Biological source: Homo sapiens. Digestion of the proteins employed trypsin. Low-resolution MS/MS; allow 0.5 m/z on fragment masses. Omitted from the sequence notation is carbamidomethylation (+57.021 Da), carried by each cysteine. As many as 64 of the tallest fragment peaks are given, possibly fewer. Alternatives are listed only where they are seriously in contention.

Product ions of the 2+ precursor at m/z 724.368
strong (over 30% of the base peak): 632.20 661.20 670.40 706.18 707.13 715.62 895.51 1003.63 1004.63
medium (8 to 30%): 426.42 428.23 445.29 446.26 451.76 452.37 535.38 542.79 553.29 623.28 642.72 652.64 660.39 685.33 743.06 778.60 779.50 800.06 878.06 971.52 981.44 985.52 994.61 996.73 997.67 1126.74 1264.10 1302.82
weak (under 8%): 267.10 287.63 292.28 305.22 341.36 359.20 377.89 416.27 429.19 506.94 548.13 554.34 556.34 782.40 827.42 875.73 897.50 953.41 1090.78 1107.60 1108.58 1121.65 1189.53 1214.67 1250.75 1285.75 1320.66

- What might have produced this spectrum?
  KGHETPQPQPNSK [almost certain]

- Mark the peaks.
  * 715.62 = p-H2O(2+)
* 1003.63 = b9
* 632.20 = y11(2+)
* 895.51 = y8
* 670.40 = y6
* 1004.63 = b9+i
* 445.29 = y4
* 660.39 = y12(2+)
* 452.37 = b4
* 553.29 = b5
* 535.38 = b5-H2O
* 996.73 = y9
* 446.26 = y4+i
* 985.52 = b9-H2O
* 428.23 = y4-NH3
* 1214.67 = b11
* 556.34 = y5-NH3
* 1107.60 = y10-H2O
* 305.22 = b3-H2O

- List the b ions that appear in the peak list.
  b4, b5, b9 and b11.

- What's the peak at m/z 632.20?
  mz=632.20; ion=y11(2+); description=the last 11 residues (HETPQPQPNSK), charge 2+